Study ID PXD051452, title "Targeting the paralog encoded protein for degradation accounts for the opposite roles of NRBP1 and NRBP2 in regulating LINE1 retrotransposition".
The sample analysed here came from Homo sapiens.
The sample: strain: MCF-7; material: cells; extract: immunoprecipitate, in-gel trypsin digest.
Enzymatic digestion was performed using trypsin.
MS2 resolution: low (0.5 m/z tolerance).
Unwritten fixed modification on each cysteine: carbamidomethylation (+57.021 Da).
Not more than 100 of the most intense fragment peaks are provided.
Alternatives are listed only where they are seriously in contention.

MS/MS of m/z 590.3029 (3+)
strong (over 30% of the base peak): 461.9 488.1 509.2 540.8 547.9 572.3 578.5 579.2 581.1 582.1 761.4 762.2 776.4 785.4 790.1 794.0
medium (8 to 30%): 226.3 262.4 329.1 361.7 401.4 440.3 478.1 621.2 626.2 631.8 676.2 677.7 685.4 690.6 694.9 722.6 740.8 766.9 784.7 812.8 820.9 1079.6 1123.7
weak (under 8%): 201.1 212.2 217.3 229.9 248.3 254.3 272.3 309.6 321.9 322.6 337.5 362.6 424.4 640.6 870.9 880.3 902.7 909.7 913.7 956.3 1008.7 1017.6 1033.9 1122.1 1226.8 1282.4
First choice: SLAEQRQHEEANKTK
Reliability: 99%
Molecular formula: C72H121N25O27 | Monoisotopic mass: 1767.8864 Da | Mass error: +0.3 ppm | Backbone bonds with an ion: 8 of 14 | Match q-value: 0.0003 | Precursor neutral mass: 1767.887 Da | Order not shown by the fragments: S1-L2, E4-Q5, H8-E9, E10-A11, N12-K13, T14-K15
Marked peaks:
m/z 201.1: b2
m/z 248.3: y2
m/z 272.3: b3
m/z 401.4: y7-H2O++ or b4
m/z 621.2: y10++
m/z 631.8: b11-NH3++ or b11-H2O++
m/z 640.6: b11++
m/z 685.4: b6
m/z 690.6: y6
m/z 740.8: y12-NH3++ or y12-H2O++
m/z 761.4: b13++
m/z 785.4: y13++
m/z 956.3: y8
m/z 1079.6: b9